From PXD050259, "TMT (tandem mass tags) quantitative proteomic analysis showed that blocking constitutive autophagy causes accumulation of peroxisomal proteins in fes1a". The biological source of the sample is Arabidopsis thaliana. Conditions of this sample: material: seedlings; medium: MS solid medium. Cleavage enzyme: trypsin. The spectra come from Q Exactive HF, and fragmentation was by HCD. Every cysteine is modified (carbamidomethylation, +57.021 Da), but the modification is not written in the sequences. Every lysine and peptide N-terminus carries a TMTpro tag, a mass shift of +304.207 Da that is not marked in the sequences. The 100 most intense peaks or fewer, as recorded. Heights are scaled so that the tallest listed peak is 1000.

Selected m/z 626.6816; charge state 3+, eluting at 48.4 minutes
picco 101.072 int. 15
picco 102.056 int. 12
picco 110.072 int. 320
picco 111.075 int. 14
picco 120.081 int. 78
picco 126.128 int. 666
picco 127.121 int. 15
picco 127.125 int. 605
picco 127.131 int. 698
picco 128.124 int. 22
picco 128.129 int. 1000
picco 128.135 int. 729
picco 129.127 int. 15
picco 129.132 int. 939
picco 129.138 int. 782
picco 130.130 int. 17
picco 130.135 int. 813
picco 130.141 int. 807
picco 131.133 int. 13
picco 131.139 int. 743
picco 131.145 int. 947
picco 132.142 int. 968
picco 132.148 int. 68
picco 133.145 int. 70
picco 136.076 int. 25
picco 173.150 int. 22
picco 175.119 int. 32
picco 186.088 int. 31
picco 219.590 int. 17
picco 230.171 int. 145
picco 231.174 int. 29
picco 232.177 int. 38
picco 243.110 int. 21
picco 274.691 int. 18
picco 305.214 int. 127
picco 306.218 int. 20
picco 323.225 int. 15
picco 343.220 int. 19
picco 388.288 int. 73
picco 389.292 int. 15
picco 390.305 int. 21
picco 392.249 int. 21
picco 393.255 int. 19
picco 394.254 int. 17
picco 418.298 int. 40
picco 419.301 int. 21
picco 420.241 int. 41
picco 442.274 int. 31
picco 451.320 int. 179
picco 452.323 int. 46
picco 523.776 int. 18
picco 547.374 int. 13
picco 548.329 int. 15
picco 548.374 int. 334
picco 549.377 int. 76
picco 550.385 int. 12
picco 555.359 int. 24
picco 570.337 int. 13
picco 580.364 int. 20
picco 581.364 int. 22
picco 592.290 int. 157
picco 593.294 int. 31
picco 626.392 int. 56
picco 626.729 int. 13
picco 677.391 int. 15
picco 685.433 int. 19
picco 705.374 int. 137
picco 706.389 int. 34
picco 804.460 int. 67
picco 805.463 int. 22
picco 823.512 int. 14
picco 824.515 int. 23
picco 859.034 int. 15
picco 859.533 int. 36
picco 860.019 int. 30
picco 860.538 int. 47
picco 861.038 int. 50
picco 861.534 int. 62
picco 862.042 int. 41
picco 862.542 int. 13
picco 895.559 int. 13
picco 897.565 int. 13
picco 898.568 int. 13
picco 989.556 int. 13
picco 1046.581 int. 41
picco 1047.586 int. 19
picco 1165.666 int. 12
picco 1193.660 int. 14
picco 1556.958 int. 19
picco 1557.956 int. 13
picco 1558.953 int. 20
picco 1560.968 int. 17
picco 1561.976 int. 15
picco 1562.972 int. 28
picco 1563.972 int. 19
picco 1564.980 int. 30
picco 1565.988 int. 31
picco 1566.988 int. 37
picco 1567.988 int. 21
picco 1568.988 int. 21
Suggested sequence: DGDIVGQGFHPK 95%
Modifications: only the fixed ones | Molecular formula: C72[13C]14H134N18[15N]4O24 | Bond coverage: 6 of 11 | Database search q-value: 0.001 | Observed mass: 1877.023 Da
What each peak is:
* 101.07 = immonium Q
* 110.07 = immonium H
* 111.08 = immonium H isotope
* 120.08 = immonium F
* 126.13 = reporter
* 127.12 = reporter
* 127.13 = reporter
* 127.13 = reporter
* 128.12 = reporter
* 128.13 = reporter
* 128.14 = reporter
* 129.13 = reporter
* 129.13 = reporter
* 129.14 = reporter
* 130.13 = reporter
* 130.14 = reporter
* 130.14 = reporter
* 131.13 = reporter
* 131.14 = reporter
* 131.15 = reporter
* 132.14 = reporter
* 132.15 = reporter
* 133.15 = reporter
* 186.09 = internal-GQ
* 243.11 = internal-GQG
* 274.69 = y2 2+
* 305.21 = tag ion
* 306.22 = tag ion isotope
* 343.22 = y3 2+
* 392.25 = a1
* 420.24 = b1
* 451.32 = y1
* 452.32 = y1 isotope
* 548.37 = y2
* 549.38 = y2 isotope
* 592.29 = b3
* 593.29 = b3 isotope
* 685.43 = y3
* 705.37 = b4